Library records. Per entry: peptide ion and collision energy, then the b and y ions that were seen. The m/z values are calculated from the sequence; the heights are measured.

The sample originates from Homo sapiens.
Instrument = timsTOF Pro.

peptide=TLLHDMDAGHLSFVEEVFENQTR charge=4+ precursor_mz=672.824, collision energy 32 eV
mz 276.167 intensity 0.44 y2
mz 328.223 intensity 0.59 b3
mz 404.225 intensity 0.40 y3
mz 447.227 intensity 0.52 y7^2
mz 449.210 intensity 0.24 b8^2
mz 465.282 intensity 0.41 b4
mz 518.268 intensity 0.16 y4
mz 546.251 intensity 1.00 b10^2
mz 580.309 intensity 0.15 b5
mz 602.793 intensity 0.31 b11^2
mz 646.309 intensity 0.34 b12^2
mz 647.311 intensity 0.90 y5
mz 711.349 intensity 0.27 b6
mz 719.843 intensity 0.30 b13^2
mz 769.377 intensity 0.27 b14^2
mz 794.379 intensity 0.23 y6
mz 826.376 intensity 0.24 b7
mz 833.898 intensity 0.55 b15^2
mz 897.413 intensity 0.20 b8
mz 898.420 intensity 0.77 b16^2
mz 947.954 intensity 0.22 b17^2
mz 954.435 intensity 0.06 b9
mz 1022.490 intensity 0.16 y8
mz 1091.494 intensity 0.15 b10
mz 1204.578 intensity 0.06 b11
mz 1291.610 intensity 0.18 b12
mz 1438.678 intensity 0.12 b13

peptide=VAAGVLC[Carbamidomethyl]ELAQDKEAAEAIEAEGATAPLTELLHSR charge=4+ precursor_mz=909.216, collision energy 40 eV
mz 262.151 intensity 0.60 y2
mz 299.171 intensity 0.53 b4
mz 398.240 intensity 0.52 b5
mz 399.210 intensity 0.29 y3
mz 511.324 intensity 0.58 b6
mz 512.294 intensity 0.30 y4
mz 533.306 intensity 0.29 y9^2
mz 568.825 intensity 0.56 y10^2
mz 619.349 intensity 0.45 y11^2
mz 625.378 intensity 0.32 y5
mz 654.867 intensity 0.16 y12^2
mz 671.354 intensity 0.37 b7
mz 683.378 intensity 0.51 y13^2
mz 742.874 intensity 0.50 b14^2
mz 747.899 intensity 0.56 y14^2
mz 754.421 intensity 0.31 y6
mz 778.393 intensity 0.08 b15^2
mz 783.418 intensity 0.24 y15^2
mz 847.939 intensity 0.59 y16^2
mz 855.468 intensity 0.26 y7
mz 878.433 intensity 0.29 b17^2
mz 904.481 intensity 0.32 y17^2
mz 913.481 intensity 0.22 b9
mz 913.951 intensity 0.35 b18^2
mz 940.000 intensity 0.33 y18^2
mz 984.518 intensity 0.09 b10
mz 1040.039 intensity 0.58 y20^2
mz 1065.605 intensity 1.00 y9
mz 1070.533 intensity 0.41 b21^2
mz 1112.577 intensity 0.34 b11
mz 1136.642 intensity 0.38 y10
mz 1227.604 intensity 0.40 b12
mz 1237.690 intensity 0.48 y11
mz 1308.727 intensity 0.20 y12
mz 1361.188 intensity 0.28 y26^2
mz 1365.749 intensity 0.19 y13
mz 1482.251 intensity 0.34 y28^2
mz 1484.741 intensity 0.45 b14
mz 1565.828 intensity 0.18 y15
mz 1694.871 intensity 0.44 y16

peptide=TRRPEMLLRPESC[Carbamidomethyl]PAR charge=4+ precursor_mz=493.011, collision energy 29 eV
mz 343.209 intensity 1.00 y3
mz 503.239 intensity 0.31 y4
mz 543.280 intensity 0.56 y9^2
mz 590.271 intensity 0.70 y5
mz 599.822 intensity 0.70 y10^2
mz 665.342 intensity 0.14 y11^2
mz 719.314 intensity 0.44 y6
mz 778.390 intensity 0.34 y13^2
mz 816.367 intensity 0.91 y7

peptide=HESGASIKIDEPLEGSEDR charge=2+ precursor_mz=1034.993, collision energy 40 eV
mz 902.421 intensity 0.49 y8
mz 1038.521 intensity 0.49 b10
mz 1259.575 intensity 0.45 y11
mz 1506.743 intensity 1.00 b14
mz 1587.786 intensity 0.60 y14

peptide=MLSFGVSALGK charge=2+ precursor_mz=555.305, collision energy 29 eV
mz 245.132 intensity 1.00 b2
mz 332.164 intensity 0.45 b3
mz 388.255 intensity 0.82 y4
mz 631.377 intensity 0.58 y7
mz 778.446 intensity 0.76 y8
mz 865.478 intensity 0.45 y9

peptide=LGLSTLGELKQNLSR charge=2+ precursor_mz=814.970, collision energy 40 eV
mz 284.197 intensity 0.67 b3
mz 371.229 intensity 0.59 b4
mz 489.278 intensity 0.38 y4
mz 617.337 intensity 0.32 y5
mz 745.432 intensity 0.54 y6
mz 771.425 intensity 0.36 b8
mz 858.516 intensity 0.63 y7
mz 987.558 intensity 0.38 y8
mz 1012.604 intensity 0.71 b10
mz 1044.580 intensity 1.00 y9
mz 1157.664 intensity 0.40 y10
mz 1258.711 intensity 0.56 y11
mz 1345.743 intensity 0.36 y12
mz 1454.821 intensity 0.76 b14

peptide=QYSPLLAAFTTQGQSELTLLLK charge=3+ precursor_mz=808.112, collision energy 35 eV
mz 373.281 intensity 0.67 y3
mz 379.161 intensity 1.00 b3
mz 476.214 intensity 0.58 b4
mz 486.365 intensity 0.32 y4
mz 587.413 intensity 0.87 y5
mz 589.298 intensity 0.63 b5
mz 615.359 intensity 0.97 y11^2
mz 665.882 intensity 0.99 y12^2
mz 700.497 intensity 0.67 y6
mz 702.382 intensity 0.26 b6
mz 716.406 intensity 0.57 y13^2
mz 773.419 intensity 0.64 b7
mz 829.539 intensity 0.29 y7
mz 844.456 intensity 0.32 b8
mz 916.571 intensity 0.32 y8
mz 991.525 intensity 0.70 b9
mz 1044.630 intensity 0.29 y9
mz 1092.572 intensity 0.33 b10
mz 1101.651 intensity 0.38 y10
mz 1193.620 intensity 0.13 b11
mz 1229.710 intensity 0.28 y11
mz 1330.758 intensity 0.63 y12
mz 1431.805 intensity 0.29 y13

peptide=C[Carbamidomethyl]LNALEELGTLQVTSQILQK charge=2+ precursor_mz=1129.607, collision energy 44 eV
mz 275.171 intensity 0.76 y2
mz 388.165 intensity 0.68 b3
mz 388.255 intensity 1.00 y3
mz 459.202 intensity 0.40 b4
mz 501.340 intensity 0.60 y4
mz 572.286 intensity 0.92 b5
mz 629.398 intensity 0.20 y5
mz 701.329 intensity 0.38 b6
mz 716.430 intensity 0.86 y6
mz 817.478 intensity 0.82 y7
mz 830.371 intensity 0.24 b7
mz 916.546 intensity 0.54 y8
mz 943.455 intensity 0.74 b8
mz 1000.477 intensity 0.18 b9
mz 1044.605 intensity 0.18 y9
mz 1101.525 intensity 0.90 b10
mz 1157.689 intensity 0.20 y10
mz 1214.609 intensity 0.20 b11
mz 1258.737 intensity 0.78 y11
mz 1315.758 intensity 0.74 y12
mz 1342.667 intensity 0.18 b12
mz 1428.842 intensity 0.52 y13
mz 1441.736 intensity 0.78 b13
mz 1557.885 intensity 0.90 y14
mz 1686.927 intensity 0.40 y15

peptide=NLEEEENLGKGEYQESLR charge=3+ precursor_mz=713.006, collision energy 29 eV
mz 228.134 intensity 0.56 b2
mz 357.177 intensity 0.32 b3
mz 375.235 intensity 0.26 y3
mz 486.219 intensity 0.54 b4
mz 504.278 intensity 0.28 y4
mz 555.283 intensity 0.24 y9^2
mz 583.794 intensity 0.31 y10^2
mz 632.336 intensity 0.12 y5
mz 640.336 intensity 0.25 y11^2
mz 671.810 intensity 0.29 b12^2
mz 697.357 intensity 0.20 y12^2
mz 744.305 intensity 0.23 b6
mz 761.878 intensity 0.24 y13^2
mz 795.400 intensity 0.27 y6
mz 826.400 intensity 0.36 y14^2
mz 890.921 intensity 0.20 y15^2
mz 924.442 intensity 0.31 y7
mz 955.442 intensity 1.00 y16^2
mz 981.464 intensity 0.12 y8
mz 1011.984 intensity 0.34 y17^2
mz 1109.559 intensity 0.39 y9
mz 1279.664 intensity 0.24 y11
mz 1342.612 intensity 0.06 b12